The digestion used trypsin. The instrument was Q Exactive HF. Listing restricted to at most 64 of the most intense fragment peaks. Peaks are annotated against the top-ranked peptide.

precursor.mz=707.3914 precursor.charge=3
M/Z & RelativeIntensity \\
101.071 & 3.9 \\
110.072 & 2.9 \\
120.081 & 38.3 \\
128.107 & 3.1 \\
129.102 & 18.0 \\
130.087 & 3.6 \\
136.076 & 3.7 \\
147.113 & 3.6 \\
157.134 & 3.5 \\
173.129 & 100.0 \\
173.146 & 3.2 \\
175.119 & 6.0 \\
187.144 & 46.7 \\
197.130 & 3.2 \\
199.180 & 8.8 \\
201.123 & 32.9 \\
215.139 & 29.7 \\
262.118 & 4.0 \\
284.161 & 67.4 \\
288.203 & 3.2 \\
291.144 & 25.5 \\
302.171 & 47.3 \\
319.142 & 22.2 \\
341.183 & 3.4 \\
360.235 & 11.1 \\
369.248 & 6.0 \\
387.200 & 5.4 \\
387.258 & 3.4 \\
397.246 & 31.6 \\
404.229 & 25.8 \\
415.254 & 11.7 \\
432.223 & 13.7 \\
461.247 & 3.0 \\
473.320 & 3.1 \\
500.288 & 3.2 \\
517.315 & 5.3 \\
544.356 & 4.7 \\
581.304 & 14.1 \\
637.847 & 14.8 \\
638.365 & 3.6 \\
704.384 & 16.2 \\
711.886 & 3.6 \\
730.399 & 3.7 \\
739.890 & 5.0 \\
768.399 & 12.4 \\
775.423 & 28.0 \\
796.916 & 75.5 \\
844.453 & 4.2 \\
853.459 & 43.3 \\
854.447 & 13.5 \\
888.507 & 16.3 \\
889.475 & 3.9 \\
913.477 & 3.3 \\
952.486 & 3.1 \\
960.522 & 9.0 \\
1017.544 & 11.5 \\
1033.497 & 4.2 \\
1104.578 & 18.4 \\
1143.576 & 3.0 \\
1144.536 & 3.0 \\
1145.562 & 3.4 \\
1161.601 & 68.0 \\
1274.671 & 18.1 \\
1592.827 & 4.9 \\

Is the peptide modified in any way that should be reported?
Yes. The peptide carries the following: carbamidomethylation on C16.

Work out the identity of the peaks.
120.08 immonium F | 129.10 y1-H2O | 130.09 y1-NH3 | 147.11 y1 | 173.13 a2 | 187.14 internal IT-CO | 197.13 internal IT-H2O | 201.12 b2 | 215.14 internal IT | 262.12 internal GGF | 284.16 b3-H2O | 302.17 b3 | 319.14 internal GGGF | 360.24 y3 | 387.26 a4 | 397.25 b4-H2O | 415.25 b4 | 473.32 y4 | 544.36 y5 | 581.30 y11++ | 637.85 y12++ | 704.38 y6 | 739.89 y14++ | 768.40 y15++ | 775.42 y7 | 796.92 y16++ | 844.45 y17-H2O++ | 853.46 y17++ | 888.51 y8 | 960.52 y19++ | 1017.54 y9 | 1104.58 y10 | 1161.60 y11 | 1274.67 y12 | 1592.83 y16

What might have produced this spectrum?
SITIIGGGFLGSELAC[Carbamidomethyl]ALGRK (99%)